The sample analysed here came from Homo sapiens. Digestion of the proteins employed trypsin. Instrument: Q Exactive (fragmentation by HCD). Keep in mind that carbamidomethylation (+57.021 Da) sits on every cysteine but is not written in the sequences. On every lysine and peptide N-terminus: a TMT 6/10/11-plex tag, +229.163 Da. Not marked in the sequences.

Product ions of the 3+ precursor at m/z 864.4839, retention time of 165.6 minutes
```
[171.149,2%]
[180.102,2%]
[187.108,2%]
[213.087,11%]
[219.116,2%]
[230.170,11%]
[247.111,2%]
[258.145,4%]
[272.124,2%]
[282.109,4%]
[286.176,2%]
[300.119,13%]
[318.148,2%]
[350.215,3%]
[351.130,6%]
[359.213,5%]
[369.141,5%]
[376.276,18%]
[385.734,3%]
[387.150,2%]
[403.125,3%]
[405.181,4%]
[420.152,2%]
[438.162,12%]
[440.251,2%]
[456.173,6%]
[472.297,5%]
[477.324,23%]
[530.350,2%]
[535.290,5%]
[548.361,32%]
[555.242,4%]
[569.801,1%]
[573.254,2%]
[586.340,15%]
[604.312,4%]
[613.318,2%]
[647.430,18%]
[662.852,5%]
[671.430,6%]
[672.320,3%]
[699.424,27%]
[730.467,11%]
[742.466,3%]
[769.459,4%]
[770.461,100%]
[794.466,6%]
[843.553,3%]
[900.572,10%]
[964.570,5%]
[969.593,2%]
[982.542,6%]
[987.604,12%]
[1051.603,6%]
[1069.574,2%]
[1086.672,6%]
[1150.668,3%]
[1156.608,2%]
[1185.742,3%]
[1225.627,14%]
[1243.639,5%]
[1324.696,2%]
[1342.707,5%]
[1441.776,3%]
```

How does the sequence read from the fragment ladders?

A neutral mass of 2590.430 Da follows from the precursor at m/z 864.4839 with charge 3+.

Beginning at water plus a proton (19.018), read the y ions from the C-terminus:
y1 376.276: +357.258 = K(+229.16)
y2 477.324: +101.048 = T
y3 548.361: +71.037 = A
y4 647.430: +99.069 = V
y5 794.466: +147.036 = M(+15.99)
y7 964.570: +170.104 = maybe A + V, or G + L/I; order not shown
y8 1051.603: +87.033 = S
y9 1150.668: +99.065 = V
Spacing between the final y ion and MH+: 1440.77 = an open gap

With a proton (1.007) as the starting point, the b ladder from the N-terminus reads:
b1 359.213: +358.206 = E with the terminal +229.16
b2 472.297: +113.084 = L/I
b3 586.340: +114.043 = N
b4 699.424: +113.084 = L/I
b5 770.461: +71.037 = A
b7 982.542: +212.081 = maybe D + P; order not shown
b8 1069.574: +87.032 = S
b9 1156.608: +87.034 = S
b10 1243.639: +87.031 = S
b11 1342.707: +99.068 = V
b12 1441.776: +99.069 = V

These singly charged ions give only part of the sequence: ELNLA[212.081 Da]SSSVVVS[170.104 Da]M[Oxidation]VATK. Mass does not tell L from I, so L stands for either.

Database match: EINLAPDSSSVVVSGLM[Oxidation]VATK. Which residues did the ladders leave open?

Gap 212.081 -> PD (212.080)
Gap 170.104 -> GL (170.106)
Peptide mass: 2590.429 Da (calculated).

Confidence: 99%
Fragment ions:
- 187.108: int SV
- 213.087: int PD
- 219.116: int M[Oxidation]V-CO
- 230.170: cleaved tag
- 247.111: int M[Oxidation]V
- 258.145: int SGL
- 282.109: int PDS-H2O
- 286.176: int SVV
- 300.119: int PDS
- 318.148: int GLM[Oxidation]
- 359.213: b(1)
- 376.276: y(1)
- 387.150: int PDSS
- 405.181: int SGLM[Oxidation]
- 472.297: b(2)
- 477.324: y(2)
- 530.350: y(3)-H2O
- 548.361: y(3)
- 573.254: int PDSSSV
- 586.340: b(3)
- 647.430: y(4)
- 671.430: a(4)
- 699.424: b(4)
- 730.467: y(5)-CH4SO
- 742.466: a(5)
- 770.461: b(5)
- 794.466: y(5)
- 843.553: y(6)-CH4SO
- 900.572: y(7)-CH4SO
- 964.570: y(7)
- 982.542: b(7)
- 987.604: y(8)-CH4SO
- 1051.603: y(8)
- 1069.574: b(8)
- 1086.672: y(9)-CH4SO
- 1150.668: y(9)
- 1156.608: b(9)
- 1185.742: y(10)-CH4SO
- 1225.627: b(10)-H2O
- 1243.639: b(10)
- 1324.696: b(11)-H2O
- 1342.707: b(11)
- 1441.776: b(12)